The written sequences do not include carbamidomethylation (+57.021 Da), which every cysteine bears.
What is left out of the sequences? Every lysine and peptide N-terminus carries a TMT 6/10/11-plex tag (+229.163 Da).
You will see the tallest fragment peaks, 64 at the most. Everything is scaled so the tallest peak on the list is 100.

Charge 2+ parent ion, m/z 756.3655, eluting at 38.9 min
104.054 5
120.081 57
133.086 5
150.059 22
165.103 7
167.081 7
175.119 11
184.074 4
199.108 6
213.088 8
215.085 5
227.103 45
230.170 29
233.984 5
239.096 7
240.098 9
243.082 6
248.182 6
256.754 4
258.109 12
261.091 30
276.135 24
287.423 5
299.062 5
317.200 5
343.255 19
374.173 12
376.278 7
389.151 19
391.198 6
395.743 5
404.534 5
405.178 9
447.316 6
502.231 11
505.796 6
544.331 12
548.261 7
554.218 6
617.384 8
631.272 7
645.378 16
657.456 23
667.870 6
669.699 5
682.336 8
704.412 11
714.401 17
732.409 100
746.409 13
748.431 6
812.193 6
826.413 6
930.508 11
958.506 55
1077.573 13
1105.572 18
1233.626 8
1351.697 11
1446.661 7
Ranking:
  LSNTSPEFQEM | 99%
Modifications: only the fixed ones
Chemical formula: C62[13C]4H103N14[15N]O23S
Share of listed intensity explained: 72%
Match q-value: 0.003
Source protein: Phosphatidylinositol-3-phosphatase SAC1 (Sacm1l, Q9EP69)
Fragment annotation:
- immonium M, 104.05
- immonium F, 120.08
- y1, 150.06
- internal PE-CO, 199.11
- internal PE, 227.10
- tag ion, 230.17
- internal QE-H2O, 240.10
- internal QE, 258.11
- y2-H2O, 261.09
- internal FQ, 276.14
- b1, 343.26
- internal PEF, 374.17
- y3-H2O, 389.15
- internal EFQ, 405.18
- internal PEFQ, 502.23
- b3, 544.33
- a4, 617.38
- internal PEFQE, 631.27
- b4, 645.38
- a5, 704.41
- b5-H2O, 714.40
- b5, 732.41
- a7, 930.51
- b7, 958.51
- a8, 1077.57
- b8, 1105.57
- b9, 1233.63

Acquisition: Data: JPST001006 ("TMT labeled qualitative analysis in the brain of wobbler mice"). The origin of the sample is Mus musculus. The study compares brain proteomes of wobbler mice, a model of amyotrophic lateral sclerosis (ALS), with wild-type littermates. Samples were TMT-labelled, pooled and fractionated at high pH; each run is one fraction of the pooled mixture. Brain proteins digested, TMT-labelled, pooled, high-pH reversed-phase fractionated; LC-MS/MS on Q Exactive. Recorded for this sample: material: brain; tmt mix: wobbler and wild type; fraction: 5. Digestion protease: trypsin. MS/MS acquired on Q Exactive.